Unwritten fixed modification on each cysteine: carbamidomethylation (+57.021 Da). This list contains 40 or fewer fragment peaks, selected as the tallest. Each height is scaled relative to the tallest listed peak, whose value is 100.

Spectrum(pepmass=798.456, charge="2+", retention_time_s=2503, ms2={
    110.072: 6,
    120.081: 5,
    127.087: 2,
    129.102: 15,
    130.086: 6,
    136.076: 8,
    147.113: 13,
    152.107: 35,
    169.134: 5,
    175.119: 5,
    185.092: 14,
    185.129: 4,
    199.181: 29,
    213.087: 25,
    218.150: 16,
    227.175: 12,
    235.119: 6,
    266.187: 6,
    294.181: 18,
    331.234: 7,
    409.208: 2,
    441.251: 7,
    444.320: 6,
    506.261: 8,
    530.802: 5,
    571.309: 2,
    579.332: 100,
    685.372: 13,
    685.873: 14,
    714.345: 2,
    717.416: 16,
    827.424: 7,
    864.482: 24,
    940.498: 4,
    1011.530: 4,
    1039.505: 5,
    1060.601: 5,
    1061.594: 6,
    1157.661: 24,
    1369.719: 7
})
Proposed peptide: ILPDPK(cr)FGSELLAK (very strong, 99%)
Theoretical neutral mass: 1594.8970 Da; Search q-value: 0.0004; Source protein: Small ribosomal subunit protein uS7 (rpsG, P66607); Organism: Escherichia coli; Residues the ladder does not order: P3-D4, G8-E10
Matched peaks:
579.332 → y10++
199.181 → a2+
213.087 → internal-PD
864.482 → y8+
1157.661 → y10+
294.181 → internal-PK(cr)
717.416 → y7+
218.150 → y2+
129.102 → y1-H2O+
185.092 → internal-PD-CO
685.873 → y12++ isotope
685.372 → y12++
147.113 → y1+
227.175 → b2+
506.261 → internal-PDPK(cr)
441.251 → internal-PK(cr)F
331.234 → y3+
266.187 → internal-PK(cr)-CO
130.086 → y1-NH3+
444.320 → y4+
120.081 → Imm-F
530.802 → y9++
1060.601 → y9+
185.129 → internal-LA
409.208 → internal-DPK(cr)
714.345 → internal-PK(cr)FGSE

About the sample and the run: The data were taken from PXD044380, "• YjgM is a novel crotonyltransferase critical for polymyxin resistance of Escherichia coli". Organism of origin: Escherichia coli. Experimental condition: material: whole-cell protein; genotype: wild type; extract: crotonyl-lysine peptide enrichment. Proteolysis was carried out with trypsin. The mass spectrometer used was Q Exactive, with HCD as the fragmentation method.